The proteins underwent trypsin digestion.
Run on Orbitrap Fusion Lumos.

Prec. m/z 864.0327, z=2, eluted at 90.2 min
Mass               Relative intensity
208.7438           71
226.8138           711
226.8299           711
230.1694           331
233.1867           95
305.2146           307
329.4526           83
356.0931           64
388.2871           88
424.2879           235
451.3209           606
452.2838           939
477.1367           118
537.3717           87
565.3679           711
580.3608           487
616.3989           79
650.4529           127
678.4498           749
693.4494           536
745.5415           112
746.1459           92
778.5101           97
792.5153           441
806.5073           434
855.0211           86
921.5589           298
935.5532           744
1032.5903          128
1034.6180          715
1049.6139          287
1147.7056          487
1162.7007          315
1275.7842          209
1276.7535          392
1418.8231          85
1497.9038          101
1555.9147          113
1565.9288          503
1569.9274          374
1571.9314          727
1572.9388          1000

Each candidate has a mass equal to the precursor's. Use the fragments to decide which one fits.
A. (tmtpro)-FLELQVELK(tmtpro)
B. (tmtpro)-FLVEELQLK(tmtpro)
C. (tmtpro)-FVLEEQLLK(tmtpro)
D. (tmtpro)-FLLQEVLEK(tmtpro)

D, that is, (tmtpro)-FLLQEVLEK(tmtpro). Series b and y, matched ions: 10 for A, 6 for B, 4 for C and 16 for D.

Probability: 0.99
Fragment assignments: 452.28 is b1, 678.45 is b3, 935.55 is b5, 1034.62 is b6, 565.37 is b2, 451.32 is y1, 693.45 is y3, 1147.71 is b7, 580.36 is y2, 792.52 is y4, 806.51 is b4, 1276.75 is b8, 1162.70 is y7, 305.21 is whole tag, 921.56 is y5, 1049.61 is y6, 424.29 is a1, 1275.78 is y8, 1032.59 is y6-NH3, 650.45 is a3, 778.51 is a4, 537.37 is a2, 855.02 is precursor-H2O++